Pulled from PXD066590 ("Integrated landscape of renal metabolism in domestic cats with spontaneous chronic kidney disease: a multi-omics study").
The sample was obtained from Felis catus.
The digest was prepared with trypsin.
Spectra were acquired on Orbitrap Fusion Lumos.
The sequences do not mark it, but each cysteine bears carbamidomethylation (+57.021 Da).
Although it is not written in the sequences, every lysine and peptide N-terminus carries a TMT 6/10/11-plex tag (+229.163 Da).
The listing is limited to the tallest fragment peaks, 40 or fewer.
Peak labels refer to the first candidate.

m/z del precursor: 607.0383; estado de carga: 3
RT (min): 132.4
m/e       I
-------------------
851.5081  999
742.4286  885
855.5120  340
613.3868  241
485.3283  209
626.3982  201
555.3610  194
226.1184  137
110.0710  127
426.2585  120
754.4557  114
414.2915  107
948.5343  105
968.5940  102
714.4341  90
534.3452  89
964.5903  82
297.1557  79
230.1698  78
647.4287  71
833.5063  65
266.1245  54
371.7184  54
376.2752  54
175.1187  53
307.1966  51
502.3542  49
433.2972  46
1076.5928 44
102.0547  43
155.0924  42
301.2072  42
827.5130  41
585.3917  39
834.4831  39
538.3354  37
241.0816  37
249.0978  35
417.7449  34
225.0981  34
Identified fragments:
- 102.0547: imm(E)
- 175.1187: y1
- 226.1184: internal PQ
- 230.1698: whole tag
- 297.1557: internal PQA
- 301.2072: b1
- 414.2915: b2
- 417.7449: y8-NH3^2
- 426.2585: y8^2
- 485.3283: b3
- 538.3354: y5-NH3
- 555.3610: y5
- 585.3917: a4
- 613.3868: b4
- 626.3982: y6
- 714.4341: a5
- 742.4286: b5
- 754.4557: y7
- 827.5130: a6
- 834.4831: y8-NH3
- 851.5081: y8
- 855.5120: b6
- 964.5903: y9
- 968.5940: b7
Peptide: ALAQEILPQAPIAVR (firm)
Mods: only the fixed ones
Theoretical neutral mass: 1818.0930 Da
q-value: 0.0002
Neutral mass: 1818.093 Da
Residues whose order the peaks leave open: P11-V14